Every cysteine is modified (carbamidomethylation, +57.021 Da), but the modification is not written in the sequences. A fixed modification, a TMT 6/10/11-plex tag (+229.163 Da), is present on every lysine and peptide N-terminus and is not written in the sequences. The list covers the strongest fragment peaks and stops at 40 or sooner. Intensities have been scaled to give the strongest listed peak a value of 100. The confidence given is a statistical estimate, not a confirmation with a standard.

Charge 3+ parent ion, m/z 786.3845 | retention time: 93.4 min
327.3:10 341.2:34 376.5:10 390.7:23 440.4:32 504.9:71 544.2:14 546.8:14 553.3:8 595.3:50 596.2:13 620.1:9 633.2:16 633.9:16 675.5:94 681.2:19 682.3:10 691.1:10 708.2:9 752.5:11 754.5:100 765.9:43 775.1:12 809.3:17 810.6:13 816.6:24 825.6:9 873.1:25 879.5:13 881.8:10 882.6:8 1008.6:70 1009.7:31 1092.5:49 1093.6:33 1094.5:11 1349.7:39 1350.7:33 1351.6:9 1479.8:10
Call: QGEHVVEPCPWTLPCYR
Assignment confidence: near certain
Mods: only the fixed ones
Molecular formula: C102[13C]4H158N27[15N]O29S2
Mass error: +0.9 ppm
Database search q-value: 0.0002
Protein's organism: Paratrimastix pyriformis
Precursor neutral mass: 2356.132 Da
Order taken from the database: Q1-E3, P10-W11, P14-R17
Fragment assignments: 341.2 -> b4++, 390.7 -> b5++, 440.4 -> b6++, 504.9 -> b7++, 544.2 -> b3+, 546.8 -> y8++, 553.3 -> b8++, 595.3 -> y4+, 596.2 -> y4+ 13C, 633.2 -> b9++, 675.5 -> y10++, 681.2 -> b4+, 682.3 -> b4+ 13C, 708.2 -> y5+, 752.5 -> a5+, 765.9 -> b11-H2O++, 775.1 -> b11++, 809.3 -> y6+, 816.6 -> b12-H2O++, 825.6 -> b12++, 873.1 -> b13-H2O++, 879.5 -> b6+, 881.8 -> b13++, 1008.6 -> b7+, 1009.7 -> b7+ 13C, 1092.5 -> y8+, 1093.6 -> y8+ 13C, 1349.7 -> y10+, 1350.7 -> y10+ 13C

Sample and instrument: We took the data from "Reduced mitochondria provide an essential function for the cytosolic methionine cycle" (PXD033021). The material is from Paratrimastix pyriformis. Recorded for this sample: material: cells; tmt channels: differential centrifugation subcellular fractions (LOPIT). Proteins were cut into peptides with trypsin. Measured on Orbitrap Fusion (CID). Low-resolution MS/MS; allow 0.5 m/z on fragment masses.